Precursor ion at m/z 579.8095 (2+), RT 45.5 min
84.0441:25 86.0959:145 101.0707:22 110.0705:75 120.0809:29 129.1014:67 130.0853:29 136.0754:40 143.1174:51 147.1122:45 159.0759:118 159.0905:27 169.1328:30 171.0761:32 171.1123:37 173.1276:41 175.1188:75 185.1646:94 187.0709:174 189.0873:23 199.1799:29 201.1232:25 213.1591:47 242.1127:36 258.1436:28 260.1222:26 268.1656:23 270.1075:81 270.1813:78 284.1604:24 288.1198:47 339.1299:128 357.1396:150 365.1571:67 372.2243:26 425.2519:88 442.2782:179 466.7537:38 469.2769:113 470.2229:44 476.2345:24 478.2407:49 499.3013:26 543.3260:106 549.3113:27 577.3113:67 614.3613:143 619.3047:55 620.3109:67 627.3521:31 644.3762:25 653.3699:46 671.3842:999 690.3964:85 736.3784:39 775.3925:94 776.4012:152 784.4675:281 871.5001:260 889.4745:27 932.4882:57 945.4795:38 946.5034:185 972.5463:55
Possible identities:
#1 DATSLGATPGLR (confidence 99%)
Mods: none; Calculated mass: 1157.6041 Da; Error: +0.3 ppm; Cleavages seen: 8 of 11; Protein match: Selenide, water dikinase (TGME49_280560, A0A125YUJ3); Species: Toxoplasma gondii; Order not shown by the fragments: D1-A2, P9-L11
Assigned peaks: y7 671.3842; y8 784.4675; y9 871.5001; y4 442.2782; b2 187.0709; b4-H2O 357.1396; imm. L/I 86.0959; y6 614.3613; a2 159.0759; y5 543.3260; y4-NH3 425.2519; b3-H2O 270.1075; y1 175.1188; y10 972.5463; int(LG-CO) 143.1174; b3 288.1198; y7-H2O 653.3699; b5-H2O 470.2229; int(SL-CO) 173.1276; int(LG) 171.1123; int(TS-H2O) 171.0761; int(SLG) 258.1436; a3 260.1222; int(SL) 201.1232; int(TS) 189.0873; int(PGL) 268.1656

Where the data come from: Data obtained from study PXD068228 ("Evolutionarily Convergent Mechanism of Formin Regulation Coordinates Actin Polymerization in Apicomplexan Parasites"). Sample source (organism): Toxoplasma gondii ME49. Sample details: strain: ME49; extract: in-gel tryptic digest. Digestion enzyme: trypsin. Instrument used: Orbitrap Eclipse.